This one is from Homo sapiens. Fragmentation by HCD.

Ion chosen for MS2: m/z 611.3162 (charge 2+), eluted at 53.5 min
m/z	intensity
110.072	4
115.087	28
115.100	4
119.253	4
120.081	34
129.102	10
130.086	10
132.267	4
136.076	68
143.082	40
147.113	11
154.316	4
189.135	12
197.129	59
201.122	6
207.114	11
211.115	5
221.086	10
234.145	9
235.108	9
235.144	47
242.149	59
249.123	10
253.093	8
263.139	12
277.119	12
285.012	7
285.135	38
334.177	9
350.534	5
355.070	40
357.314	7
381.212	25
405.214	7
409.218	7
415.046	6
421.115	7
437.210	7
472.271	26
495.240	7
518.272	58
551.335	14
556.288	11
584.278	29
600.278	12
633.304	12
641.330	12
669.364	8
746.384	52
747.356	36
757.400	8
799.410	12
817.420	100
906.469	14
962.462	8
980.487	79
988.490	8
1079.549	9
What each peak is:
147.11	y(1) +K
234.15	y(2) +S
381.21	y(3) +F
518.27	y(4) +H
633.30	y(5) +D
746.38	y(6) +L
817.42	y(7) +A
409.22	y(7)^2
980.49	y(8) +Y
1079.55	y(9) +V
143.08	b(2) +AA
242.15	b(3) +V
405.21	b(4) +Y
988.49	b(9)
129.10	y(1)-H2O
130.09	y(1)-NH3
799.41	y(7)-H2O
115.09	a(2)
207.11	int YA-CO
235.11	int YA
235.14	int VY-CO
253.09	int DH
263.14	int VY
285.14	int HF
334.18	int AVY
110.07	immonium H
120.08	immonium F
136.08	immonium Y
First choice: AAVYALDHFSK, probability 99%
Elemental formula: C57H84N14O16; Matched intensity: 66%; Bonds covered: 9 of 10; Protein: Peroxisomal acyl-coenzyme A oxidase 3 (ACOX3, O15254); Protein positions: 361-371; Protein's organism: Homo sapiens; Precursor neutral mass: 1220.618 Da